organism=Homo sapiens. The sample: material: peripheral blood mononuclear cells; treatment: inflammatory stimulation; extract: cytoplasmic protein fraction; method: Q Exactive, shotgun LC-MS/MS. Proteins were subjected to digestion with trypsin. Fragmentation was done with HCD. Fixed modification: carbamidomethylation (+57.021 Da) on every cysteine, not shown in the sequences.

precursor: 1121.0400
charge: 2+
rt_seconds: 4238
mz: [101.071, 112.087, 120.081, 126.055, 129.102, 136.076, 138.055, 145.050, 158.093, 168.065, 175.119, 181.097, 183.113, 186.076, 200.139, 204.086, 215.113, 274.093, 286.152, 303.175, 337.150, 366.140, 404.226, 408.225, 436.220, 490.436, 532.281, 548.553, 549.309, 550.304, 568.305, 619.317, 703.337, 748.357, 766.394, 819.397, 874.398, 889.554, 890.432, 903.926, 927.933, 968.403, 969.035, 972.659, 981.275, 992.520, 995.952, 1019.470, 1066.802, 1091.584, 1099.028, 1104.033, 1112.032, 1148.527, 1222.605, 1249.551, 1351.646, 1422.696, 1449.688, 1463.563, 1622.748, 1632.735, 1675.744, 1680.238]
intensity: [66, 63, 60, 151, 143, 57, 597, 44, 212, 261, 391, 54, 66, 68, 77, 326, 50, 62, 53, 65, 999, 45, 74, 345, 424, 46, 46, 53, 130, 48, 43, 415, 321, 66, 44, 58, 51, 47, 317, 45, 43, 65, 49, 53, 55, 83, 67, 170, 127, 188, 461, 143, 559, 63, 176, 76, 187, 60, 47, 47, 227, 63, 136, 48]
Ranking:
* (pyro)-QPQVLGTERTEEAAESQTAGR (0.99)
Modified residues: cyclisation to pyroglutamate on the N-terminus
Chemical formula: C91H149N29O37
Error: -0.7 ppm
Matched intensity: 61%
Protein: Apolipoprotein B receptor (APOBR, Q0VD83)
Protein positions: 427-447
Precursor neutral mass: 2240.065 Da
Fragment matches: 101.071 Q immonium; 112.087 R-NH3 immonium; 158.093 y1-NH3; 175.119 y1; 181.097 a2; 215.113 y2-NH3; 286.152 y3-NH3; 303.175 y3; 337.150 b3; 404.226 y4; 408.225 a4; 436.220 b4; 532.281 y5; 549.309 b5; 619.317 y6; 703.337 y13²⁺; 748.357 y7; 819.397 y8; 890.432 y9; 992.520 b9; 1019.470 y10; 1112.032 parent-H2O²⁺; 1148.527 y11; 1222.605 b11; 1249.551 y12; 1351.646 b12; 1422.696 b13; 1622.748 b15; 1675.744 y16-NH3